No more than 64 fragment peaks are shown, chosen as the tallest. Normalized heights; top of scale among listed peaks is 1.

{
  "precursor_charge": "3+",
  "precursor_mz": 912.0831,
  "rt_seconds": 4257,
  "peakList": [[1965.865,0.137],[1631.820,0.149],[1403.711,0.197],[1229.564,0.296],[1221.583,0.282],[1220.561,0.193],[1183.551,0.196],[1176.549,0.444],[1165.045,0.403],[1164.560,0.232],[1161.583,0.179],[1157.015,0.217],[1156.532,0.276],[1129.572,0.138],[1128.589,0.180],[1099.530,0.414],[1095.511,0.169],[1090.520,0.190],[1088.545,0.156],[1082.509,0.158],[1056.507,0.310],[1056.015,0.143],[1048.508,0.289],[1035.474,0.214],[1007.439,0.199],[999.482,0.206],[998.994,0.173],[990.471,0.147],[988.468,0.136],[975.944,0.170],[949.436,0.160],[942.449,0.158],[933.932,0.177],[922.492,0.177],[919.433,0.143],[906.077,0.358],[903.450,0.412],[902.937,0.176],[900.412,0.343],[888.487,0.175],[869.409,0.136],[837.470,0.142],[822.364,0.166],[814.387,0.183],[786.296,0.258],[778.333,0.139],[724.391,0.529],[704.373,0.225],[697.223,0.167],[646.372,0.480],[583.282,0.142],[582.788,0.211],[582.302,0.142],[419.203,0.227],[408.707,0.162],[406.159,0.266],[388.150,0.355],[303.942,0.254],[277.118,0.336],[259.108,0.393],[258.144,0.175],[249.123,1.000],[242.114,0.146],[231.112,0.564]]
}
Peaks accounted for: 249.123 [a2]; 1176.549 [b10-H2O]; 1099.530 [y19^2+]; 1165.045 [y20^2+]; 259.108 [b2-H2O]; 906.077 [prec-H2O^3+]; 388.150 [b3-H2O]; 277.118 [b2]; 1229.564 [y21^2+]; 1156.532 [y20-NH3^2+]; 406.159 [b3]; 704.373 [y6]; 1007.439 [b17-NH3^2+]; 1220.561 [y21-H2O^2+]; 1090.520 [y19-H2O^2+]; 1128.589 [y10-NH3]; 933.932 [y16-NH3^2+]; 258.144 [y2-NH3]; 888.487 [y8]; 998.994 [y17^2+]; 942.449 [y16^2+]; 990.471 [y17-NH3^2+]; 1056.015 [y18^2+]; 869.409 [y15-H2O^2+]
Possible identities: {"EFEMSNLQSKIEDEQALGMQLQK with a calcium ion in place of two protons (+37.947 Da); the site is not settled": "40%", "something unlisted": "60%"}
Observed mass: 2733.227 Da

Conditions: The sample was prepared from Mus musculus. The protease used was trypsin. Measured on Q Exactive HF (HCD).